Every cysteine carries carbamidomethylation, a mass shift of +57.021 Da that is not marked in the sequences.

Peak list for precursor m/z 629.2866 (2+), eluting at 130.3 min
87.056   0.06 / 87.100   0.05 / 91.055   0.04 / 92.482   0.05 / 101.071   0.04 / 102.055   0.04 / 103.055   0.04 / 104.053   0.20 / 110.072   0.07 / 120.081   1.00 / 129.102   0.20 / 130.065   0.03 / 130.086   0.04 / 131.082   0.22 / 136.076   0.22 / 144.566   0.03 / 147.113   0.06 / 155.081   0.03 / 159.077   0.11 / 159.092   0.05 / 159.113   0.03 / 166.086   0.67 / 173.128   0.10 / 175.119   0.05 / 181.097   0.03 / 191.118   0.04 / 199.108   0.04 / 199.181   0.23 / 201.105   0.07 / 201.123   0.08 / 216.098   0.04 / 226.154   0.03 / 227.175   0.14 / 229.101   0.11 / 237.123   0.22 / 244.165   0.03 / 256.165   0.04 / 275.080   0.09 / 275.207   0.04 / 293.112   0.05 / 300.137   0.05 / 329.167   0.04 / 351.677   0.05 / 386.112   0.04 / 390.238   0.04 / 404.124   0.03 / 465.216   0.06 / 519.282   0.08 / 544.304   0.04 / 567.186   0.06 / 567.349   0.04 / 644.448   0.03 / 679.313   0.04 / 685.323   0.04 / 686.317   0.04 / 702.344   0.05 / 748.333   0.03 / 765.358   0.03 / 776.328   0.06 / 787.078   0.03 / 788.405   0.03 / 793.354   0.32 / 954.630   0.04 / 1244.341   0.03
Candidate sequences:
1) LLYECNPMAF, high, 99%
Error: +1.3 ppm; Share of listed intensity explained: 65%; Cleavages seen: 7 of 9; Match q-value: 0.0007; Protein: Fructose-1,6-bisphosphatase 1 (fbp1b, A0A8C4GRA8); Residues: 278-287; Protein's organism: Dicentrarchus labrax; Observed mass: 1256.559 Da; Termini: one end was not made by the enzyme
Fragment assignments:
ion	m/z
Imm-N	87.056
Imm-E	102.055
Imm-M	104.053
Imm-F	120.081
Imm-Y	136.076
y1	166.086
a2	199.181
PM-28 internal	201.105
b2	227.175
PM internal	229.101
y2	237.123
CN internal	275.080
YE internal	293.112
PMA internal	300.137
ECN-18 internal	386.112
b3	390.238
ECN internal	404.124
y4	465.216
b4	519.282
YECN internal	567.186
b5	679.313
a6	765.358
b6-17	776.328
b6	793.354

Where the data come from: Species: Dicentrarchus labrax. Experimental condition: material: liver; time: 85 days of feeding. The proteins underwent trypsin digestion. Spectra from Q Exactive.